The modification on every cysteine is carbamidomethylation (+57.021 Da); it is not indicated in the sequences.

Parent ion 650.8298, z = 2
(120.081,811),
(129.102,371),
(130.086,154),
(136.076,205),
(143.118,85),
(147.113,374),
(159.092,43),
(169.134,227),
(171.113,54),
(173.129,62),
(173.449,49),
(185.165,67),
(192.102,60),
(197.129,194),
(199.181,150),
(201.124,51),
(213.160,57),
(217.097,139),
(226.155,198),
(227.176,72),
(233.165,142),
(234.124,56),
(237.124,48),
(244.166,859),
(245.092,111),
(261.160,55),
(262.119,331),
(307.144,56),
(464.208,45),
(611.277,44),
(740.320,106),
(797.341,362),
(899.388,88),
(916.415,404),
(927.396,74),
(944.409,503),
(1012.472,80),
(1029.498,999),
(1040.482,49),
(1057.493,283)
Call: RFCFEGFLPK
ID confidence: near certain
Modifications: only the fixed ones; Calculated mass: 1299.6434 Da; Matched intensity: 70%; Bonds covered: 7 of 9; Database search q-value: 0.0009; From protein: Ribosomal RNA small subunit methyltransferase I (rsmI, D5RD52); Neutral mass: 1299.645 Da; Stretches of unproven order: R1-C3
Fragment annotation:
y1 +K 147.113
y2 +P 244.166
b3 +RFC 464.208
b4 +F 611.277
b5 +E 740.320
b6 +G 797.341
b7 +F 944.409
b8 +L 1057.493
y1-H2O 129.102
y1-NH3 130.086
y2-H2O 226.155
a7 916.415
a8 1029.498
FL-CO internal 233.165
FL internal 261.160
imm F 120.081

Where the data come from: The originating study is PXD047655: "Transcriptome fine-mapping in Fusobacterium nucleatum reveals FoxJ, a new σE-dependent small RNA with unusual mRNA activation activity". organism=Fusobacterium nucleatum subsp. nucleatum ATCC 23726. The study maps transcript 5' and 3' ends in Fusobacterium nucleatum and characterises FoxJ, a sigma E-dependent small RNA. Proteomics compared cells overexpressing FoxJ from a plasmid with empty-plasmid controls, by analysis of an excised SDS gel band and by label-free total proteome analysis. Experimental condition: strain: ATCC 23726; material: cells; genome: NZ_CP028109.1. Enzyme used for proteolysis: trypsin. The instrument was Orbitrap Fusion, and the fragmentation method was HCD.